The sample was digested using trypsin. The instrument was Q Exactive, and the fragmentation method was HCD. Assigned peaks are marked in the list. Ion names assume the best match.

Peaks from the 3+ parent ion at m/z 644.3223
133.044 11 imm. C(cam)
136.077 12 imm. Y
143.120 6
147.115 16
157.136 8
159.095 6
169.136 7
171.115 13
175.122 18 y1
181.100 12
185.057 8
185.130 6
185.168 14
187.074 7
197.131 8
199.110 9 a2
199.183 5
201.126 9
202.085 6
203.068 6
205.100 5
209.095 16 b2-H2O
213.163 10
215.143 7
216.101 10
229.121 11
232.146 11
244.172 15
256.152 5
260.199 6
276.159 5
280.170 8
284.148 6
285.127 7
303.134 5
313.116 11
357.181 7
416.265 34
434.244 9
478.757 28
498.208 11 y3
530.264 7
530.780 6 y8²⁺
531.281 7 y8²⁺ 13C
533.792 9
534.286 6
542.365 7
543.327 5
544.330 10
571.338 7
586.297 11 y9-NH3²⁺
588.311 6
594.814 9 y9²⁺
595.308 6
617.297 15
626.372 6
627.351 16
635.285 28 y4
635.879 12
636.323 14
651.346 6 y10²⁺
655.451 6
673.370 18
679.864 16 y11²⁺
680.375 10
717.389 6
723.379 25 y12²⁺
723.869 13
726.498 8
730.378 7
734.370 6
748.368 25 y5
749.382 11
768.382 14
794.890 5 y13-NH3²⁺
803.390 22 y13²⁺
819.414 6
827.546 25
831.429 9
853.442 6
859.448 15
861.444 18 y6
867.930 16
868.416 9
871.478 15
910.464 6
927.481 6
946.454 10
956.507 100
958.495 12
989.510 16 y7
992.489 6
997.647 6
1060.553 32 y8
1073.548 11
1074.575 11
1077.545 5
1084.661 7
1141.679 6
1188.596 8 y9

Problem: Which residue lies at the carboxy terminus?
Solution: R, that is, arginine.

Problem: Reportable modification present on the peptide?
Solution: Yes, this peptide has carbamidomethylation on C4 and carbamidomethylation on C14.

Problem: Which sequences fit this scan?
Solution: EPVC[Carbamidomethyl]SGLQAQILHC[Carbamidomethyl]YR
Posterior probability: 99%

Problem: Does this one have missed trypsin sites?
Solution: None.

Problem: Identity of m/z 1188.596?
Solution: Assignment for m/z 1188.596: y9, i.e. the last 9 residues (QAQILHCYR), charge 1+.

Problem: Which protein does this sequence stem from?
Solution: MICOS complex subunit MIC25 (CHCHD6, Q9BRQ6), residues 194 to 209.